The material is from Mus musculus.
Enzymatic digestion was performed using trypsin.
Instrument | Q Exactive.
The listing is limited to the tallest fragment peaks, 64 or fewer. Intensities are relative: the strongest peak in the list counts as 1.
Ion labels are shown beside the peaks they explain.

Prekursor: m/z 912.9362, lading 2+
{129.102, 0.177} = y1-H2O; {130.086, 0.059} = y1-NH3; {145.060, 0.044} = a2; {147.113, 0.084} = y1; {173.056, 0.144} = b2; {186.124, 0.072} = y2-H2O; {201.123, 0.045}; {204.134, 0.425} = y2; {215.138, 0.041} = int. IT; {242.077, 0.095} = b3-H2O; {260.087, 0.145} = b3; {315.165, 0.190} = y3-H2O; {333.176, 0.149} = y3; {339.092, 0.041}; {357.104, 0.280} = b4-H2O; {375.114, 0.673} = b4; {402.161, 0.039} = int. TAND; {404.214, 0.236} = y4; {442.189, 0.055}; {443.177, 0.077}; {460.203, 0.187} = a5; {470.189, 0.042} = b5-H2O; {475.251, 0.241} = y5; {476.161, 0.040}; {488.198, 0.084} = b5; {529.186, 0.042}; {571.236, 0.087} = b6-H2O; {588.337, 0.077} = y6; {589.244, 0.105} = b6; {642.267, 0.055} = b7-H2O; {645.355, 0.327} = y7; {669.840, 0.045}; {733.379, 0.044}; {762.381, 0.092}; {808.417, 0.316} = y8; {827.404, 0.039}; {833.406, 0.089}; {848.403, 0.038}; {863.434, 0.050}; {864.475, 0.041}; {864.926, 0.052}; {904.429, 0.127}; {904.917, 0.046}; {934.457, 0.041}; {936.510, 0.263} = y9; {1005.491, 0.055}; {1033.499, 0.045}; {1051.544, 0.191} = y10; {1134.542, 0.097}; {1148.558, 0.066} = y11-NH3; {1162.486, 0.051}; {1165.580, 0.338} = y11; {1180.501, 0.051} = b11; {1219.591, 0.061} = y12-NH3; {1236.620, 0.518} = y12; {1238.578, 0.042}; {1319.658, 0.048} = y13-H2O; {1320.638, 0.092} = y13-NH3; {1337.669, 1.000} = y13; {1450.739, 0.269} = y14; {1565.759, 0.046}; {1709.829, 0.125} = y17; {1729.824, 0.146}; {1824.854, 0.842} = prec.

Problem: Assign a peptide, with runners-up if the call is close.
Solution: DGSDITANDKYGLAAEGK
P(correct): 0.99

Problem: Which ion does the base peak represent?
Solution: Assignment for m/z 1337.669: y13, i.e. the last 13 residues (TANDKYGLAAEGK), charge 1+.

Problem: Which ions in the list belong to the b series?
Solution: b2, b3, b4, b5, b6 and b11.